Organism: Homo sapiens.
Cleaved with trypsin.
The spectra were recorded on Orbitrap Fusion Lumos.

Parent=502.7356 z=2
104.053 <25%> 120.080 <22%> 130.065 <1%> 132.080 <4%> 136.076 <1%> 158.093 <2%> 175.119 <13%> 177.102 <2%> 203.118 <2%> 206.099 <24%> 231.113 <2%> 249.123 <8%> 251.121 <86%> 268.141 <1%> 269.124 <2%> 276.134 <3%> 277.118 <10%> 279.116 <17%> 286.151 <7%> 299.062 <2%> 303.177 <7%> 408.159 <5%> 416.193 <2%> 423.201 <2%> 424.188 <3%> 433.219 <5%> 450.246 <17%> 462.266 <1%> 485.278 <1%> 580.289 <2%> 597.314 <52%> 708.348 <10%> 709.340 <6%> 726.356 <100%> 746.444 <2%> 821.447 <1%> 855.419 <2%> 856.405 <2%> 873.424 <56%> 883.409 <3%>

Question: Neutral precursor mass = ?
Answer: 1003.457 Da, found by subtracting 1.00728 from the m/z and multiplying the difference by 2.

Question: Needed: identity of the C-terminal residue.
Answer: Arginine (R)

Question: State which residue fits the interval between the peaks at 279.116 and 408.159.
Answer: The two peaks differ by 129.043; this matches glutamate (E), residue mass 129.043.

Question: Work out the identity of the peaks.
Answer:
  104.053 M immonium
  120.080 F immonium
  158.093 y1-NH3
  175.119 y1
  249.123 internal-FE-CO
  251.121 a2
  276.134 internal-FQ
  277.118 internal-FE
  279.116 b2
  286.151 y2-NH3
  303.177 y2
  408.159 b3
  423.201 internal-FFQ
  424.188 internal-FEF
  433.219 y3-NH3
  450.246 y3
  580.289 y4-NH3
  597.314 y4
  708.348 y5-H2O
  726.356 y5
  855.419 y6-H2O
  856.405 y6-NH3
  873.424 y6

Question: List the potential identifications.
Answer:
1. MFEFFQR (prob. 99%)

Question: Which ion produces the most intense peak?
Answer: Identity of m/z 726.356: y5 - the last 5 residues (EFFQR), charge 1+.

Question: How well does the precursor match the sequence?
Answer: m/z calculated: 502.7366. Resulting error: -1.9 ppm.